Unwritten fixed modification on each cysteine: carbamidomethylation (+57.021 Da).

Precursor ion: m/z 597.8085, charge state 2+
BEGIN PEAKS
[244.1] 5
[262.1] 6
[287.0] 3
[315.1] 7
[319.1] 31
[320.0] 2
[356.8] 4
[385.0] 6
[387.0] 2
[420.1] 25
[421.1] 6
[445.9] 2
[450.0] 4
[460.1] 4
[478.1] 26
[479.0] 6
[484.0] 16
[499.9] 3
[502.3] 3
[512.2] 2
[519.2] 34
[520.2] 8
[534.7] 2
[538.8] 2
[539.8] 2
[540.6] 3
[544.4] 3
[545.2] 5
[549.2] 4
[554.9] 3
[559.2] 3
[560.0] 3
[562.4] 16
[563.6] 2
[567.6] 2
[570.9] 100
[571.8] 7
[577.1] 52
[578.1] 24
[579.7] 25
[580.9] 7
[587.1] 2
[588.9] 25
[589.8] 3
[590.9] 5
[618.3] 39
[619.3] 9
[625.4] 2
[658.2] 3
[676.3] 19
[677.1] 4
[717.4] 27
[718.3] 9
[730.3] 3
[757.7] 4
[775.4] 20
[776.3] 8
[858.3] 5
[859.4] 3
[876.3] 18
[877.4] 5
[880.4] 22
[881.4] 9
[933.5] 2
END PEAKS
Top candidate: AGDAYVVVTGSR, probability 99%
Mods: none
Elemental formula: C51H83N15O18
Precursor error: -1.3 ppm
Bonds covered: 8 of 11
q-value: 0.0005
Neutral mass: 1193.602 Da
Stretches of unproven order: G2-A4, S11-R12
Marked peaks: 262.1 is y2, 319.1 is y3, 420.1 is y4, 519.2 is y5, 618.3 is y6, 717.4 is y7, 880.4 is y8, 562.4 is y11^2+, 315.1 is b4, 478.1 is b5, 577.1 is b6, 676.3 is b7, 775.4 is b8, 876.3 is b9, 460.1 is b5-H2O, 559.2 is b6-H2O, 658.2 is b7-H2O, 858.3 is b9-H2O, 287.0 is a4, 549.2 is a6, 588.9 is p-H2O^2+, 421.1 is y4 iso1, 479.0 is b5 iso1, 520.2 is y5 iso1, 578.1 is b6 iso1, 619.3 is y6 iso1, 677.1 is b7 iso1, 718.3 is y7 iso1, 776.3 is b8 iso1, 859.4 is b9-H2O iso1, 877.4 is b9 iso1, 881.4 is y8 iso1

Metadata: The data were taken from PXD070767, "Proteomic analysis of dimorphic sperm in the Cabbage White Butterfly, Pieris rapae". The sample originates from Pieris rapae rapae. Experimental condition: health: wild-caught adult male. Proteins were cut into peptides with trypsin. Tandem mass spectra were obtained on Orbitrap Fusion Lumos by means of CID fragmentation. Fragment tolerance: 0.5 m/z.